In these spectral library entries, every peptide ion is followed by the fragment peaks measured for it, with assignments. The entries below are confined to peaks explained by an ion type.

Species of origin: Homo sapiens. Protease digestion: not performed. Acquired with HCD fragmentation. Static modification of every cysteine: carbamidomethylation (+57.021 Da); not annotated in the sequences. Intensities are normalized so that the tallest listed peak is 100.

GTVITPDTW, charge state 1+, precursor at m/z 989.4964
205.0974: 2 (y1) / 213.0872: 3 (internal-PD) / 215.1386: 7 (internal-IT) / 258.1446: 9 (b3) / 288.1331: 4 (y2-H2O) / 306.1444: 19 (y2) / 314.1346: 16 (internal-TPD) / 343.2334: 3 (a4) / 371.2304: 10 (b4) / 415.1818: 4 (internal-TPDT)
444.2815: 10 (a5) / 454.2651: 15 (b5-H2O) / 472.2766: 19 (b5) / 500.2139: 16 (y4-H2O) / 518.2240: 100 (y4) / 619.2715: 34 (y5) / 666.3452: 2 (b7-H2O) / 684.3585: 3 (b7) / 732.3566: 6 (y6) / 767.3948: 4 (b8-H2O)
785.4035: 7 (b8)
Est. probability: 99%

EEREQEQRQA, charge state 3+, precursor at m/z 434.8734
241.0819: 30 (b2-H2O) / 327.6456: 23 (b5-H2O 2+) / 357.1876: 23 (y3-NH3) / 374.2147: 46 (y3) / 392.1673: 25 (b6-H2O 2+) / 397.1834: 23 (b3-H2O) / 485.2474: 53 (y4-NH3) / 502.2732: 100 (y4) / 522.7661: 23 (y8 2+) / 526.2252: 67 (b4-H2O)
534.2471: 29 (b8-H2O 2+) / 543.2524: 62 (b8 2+) / 587.2817: 16 (y9 2+) / 598.2762: 41 (b9-H2O 2+) / 613.3051: 15 (y5-H2O) / 614.2908: 18 (y5-NH3) / 631.3170: 67 (y5) / 654.2860: 62 (b5-H2O)
Est. probability: 99%